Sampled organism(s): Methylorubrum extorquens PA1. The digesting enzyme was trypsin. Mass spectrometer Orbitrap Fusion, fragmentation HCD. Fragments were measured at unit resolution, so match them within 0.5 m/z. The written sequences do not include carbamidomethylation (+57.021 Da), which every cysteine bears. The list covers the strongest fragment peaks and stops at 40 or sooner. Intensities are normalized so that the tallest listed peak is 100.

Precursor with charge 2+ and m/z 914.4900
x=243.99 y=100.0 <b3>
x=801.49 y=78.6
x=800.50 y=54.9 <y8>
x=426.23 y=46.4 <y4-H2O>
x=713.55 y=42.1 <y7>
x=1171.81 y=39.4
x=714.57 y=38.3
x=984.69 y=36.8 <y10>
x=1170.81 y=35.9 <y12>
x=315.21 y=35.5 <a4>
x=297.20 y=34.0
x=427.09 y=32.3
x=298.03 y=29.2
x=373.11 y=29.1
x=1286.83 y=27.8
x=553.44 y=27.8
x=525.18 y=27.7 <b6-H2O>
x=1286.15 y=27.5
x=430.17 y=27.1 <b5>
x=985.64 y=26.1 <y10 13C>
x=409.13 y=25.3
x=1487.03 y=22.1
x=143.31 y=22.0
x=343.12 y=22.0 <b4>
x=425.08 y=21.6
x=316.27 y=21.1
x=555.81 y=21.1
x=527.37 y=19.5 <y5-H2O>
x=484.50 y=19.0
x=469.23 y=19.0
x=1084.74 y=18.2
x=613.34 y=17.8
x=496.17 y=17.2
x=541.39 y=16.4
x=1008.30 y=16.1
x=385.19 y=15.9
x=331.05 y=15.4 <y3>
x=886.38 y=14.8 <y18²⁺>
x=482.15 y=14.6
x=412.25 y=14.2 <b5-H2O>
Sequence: GDAVSIDGEALSPATLLAK
Reliability: confident, 99%
Calculated mass: 1826.9626 Da
Share of listed intensity explained: 44%
Cleavages seen: 9 of 18
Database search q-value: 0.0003
Protein: Argininosuccinate synthase (argG, A0A1S1P3R3)
Protein's organism: Methylorubrum extorquens
Order taken from the database: D2-A3, I6-D7, G8-E9, A10-L11, P13-L16, L17-K19